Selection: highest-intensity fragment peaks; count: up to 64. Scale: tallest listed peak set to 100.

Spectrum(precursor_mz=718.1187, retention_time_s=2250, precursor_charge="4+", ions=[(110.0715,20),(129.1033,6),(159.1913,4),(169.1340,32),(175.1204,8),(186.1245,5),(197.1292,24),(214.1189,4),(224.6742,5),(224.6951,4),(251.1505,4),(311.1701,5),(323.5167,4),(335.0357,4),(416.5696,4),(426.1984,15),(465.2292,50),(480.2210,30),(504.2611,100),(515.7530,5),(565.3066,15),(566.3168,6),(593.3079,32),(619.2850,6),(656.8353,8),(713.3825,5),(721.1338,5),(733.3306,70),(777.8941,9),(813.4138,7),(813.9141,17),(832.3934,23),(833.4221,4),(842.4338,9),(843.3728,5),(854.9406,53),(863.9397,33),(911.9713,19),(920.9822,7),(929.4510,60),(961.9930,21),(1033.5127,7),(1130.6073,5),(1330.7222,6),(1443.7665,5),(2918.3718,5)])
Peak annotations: 110.07 [Imm-H] | 169.13 [int PV-CO] | 175.12 [y1] | 186.12 [a2] | 197.13 [int PV] | 214.12 [b2] | 251.15 [int HL] | 311.17 [int PVN] | 426.20 [int PVND] | 465.23 [y8++] | 480.22 [b4] | 504.26 [y4] | 515.75 [y9++] | 565.31 [a5] | 593.31 [b5] | 619.29 [y5] | 656.84 [b12++] | 713.38 [b13++] | 733.33 [y6] | 777.89 [b14++] | 813.41 [b15++] | 832.39 [y7] | 854.94 [b16-H2O++] | 863.94 [b16++] | 911.97 [b17-NH3++] | 929.45 [y8] | 961.99 [b18-H2O++]
Ranked matches:
1. NVEHLPEGLSVHLEATLTPVNDPTMR (prob. 99%)
Chemical formula: C124H201N35O41S
Theoretical neutral mass: 2868.4440 Da
Precursor error: +0.6 ppm
Explained intensity: 86%
Bond coverage: 15 of 25
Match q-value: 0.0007
From protein: Ig-like domain-containing protein (ANN_21792, A0ABQ8S705)
Species: Periplaneta americana
Neutral mass: 2868.446 Da
Order not shown by the fragments: N1-V2, E3-H4, P6-H12, P23-M25

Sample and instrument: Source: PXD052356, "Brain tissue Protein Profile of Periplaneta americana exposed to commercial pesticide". The sample material stems from Periplaneta americana. Recorded for this sample: material: brain tissue; treatment: commercial pesticide (Laxman Rekha). Proteins were digested with trypsin. The instrument was Q Exactive, and the fragmentation method was HCD.